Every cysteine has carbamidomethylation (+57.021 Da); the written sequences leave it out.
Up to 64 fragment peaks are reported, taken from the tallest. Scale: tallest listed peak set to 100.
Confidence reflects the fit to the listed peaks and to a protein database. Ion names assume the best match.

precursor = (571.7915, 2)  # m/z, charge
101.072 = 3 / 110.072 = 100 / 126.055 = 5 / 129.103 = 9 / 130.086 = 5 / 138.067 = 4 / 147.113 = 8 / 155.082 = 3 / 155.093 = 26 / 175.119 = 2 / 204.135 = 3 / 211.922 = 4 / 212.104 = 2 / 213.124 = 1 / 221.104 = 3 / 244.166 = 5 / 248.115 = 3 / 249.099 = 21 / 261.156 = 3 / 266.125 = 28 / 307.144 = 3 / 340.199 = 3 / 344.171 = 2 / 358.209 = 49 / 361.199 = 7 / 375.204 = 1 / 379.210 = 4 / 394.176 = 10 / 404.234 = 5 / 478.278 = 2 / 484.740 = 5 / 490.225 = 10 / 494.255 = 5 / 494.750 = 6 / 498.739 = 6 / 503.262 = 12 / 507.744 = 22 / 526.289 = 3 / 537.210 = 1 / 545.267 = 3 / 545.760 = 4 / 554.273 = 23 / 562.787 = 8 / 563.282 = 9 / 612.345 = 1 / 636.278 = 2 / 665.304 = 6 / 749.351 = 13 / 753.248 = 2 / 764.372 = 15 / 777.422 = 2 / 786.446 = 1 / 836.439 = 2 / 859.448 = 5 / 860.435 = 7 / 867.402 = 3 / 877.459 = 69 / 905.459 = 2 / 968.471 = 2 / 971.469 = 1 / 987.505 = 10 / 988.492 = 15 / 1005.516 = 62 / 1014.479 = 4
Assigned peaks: 101.072: imm(Q), 110.072: imm(H), 129.103: y(1)-H2O, 130.086: y(1)-NH3, 147.113: y(1), 248.115: b(2)-H2O, 249.099: b(2)-NH3, 266.125: b(2), 307.144: y(2), 361.199: b(3)-H2O, 375.204: b(6)++, 379.210: b(3), 394.176: y(3), 478.278: b(4), 490.225: b(8)-NH3++, 494.255: y(8)-H2O++, 494.750: y(8)-NH3++, 498.739: b(8)++, 503.262: y(8)++, 562.787: precursor-H2O++, 563.282: precursor-NH3++, 665.304: y(5), 764.372: y(6), 836.439: b(7), 859.448: y(7)-H2O, 860.435: y(7)-NH3, 877.459: y(7), 987.505: y(8)-H2O, 988.492: y(8)-NH3, 1005.516: y(8)
Best hit: HQLVRDSCK
How sure: very high
Molecular formula: C46H79N17O15S
Precursor error: +1.9 ppm
Source protein: Cysteine-rich secretory protein 3 (CRISP3, P54108)
Position in protein: 227-235
Measured neutral mass: 1141.568 Da
Stretches of unproven order: R5-D6

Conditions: Origin (species): Homo sapiens. Protein digestion was performed with trypsin. Fragmentation | HCD.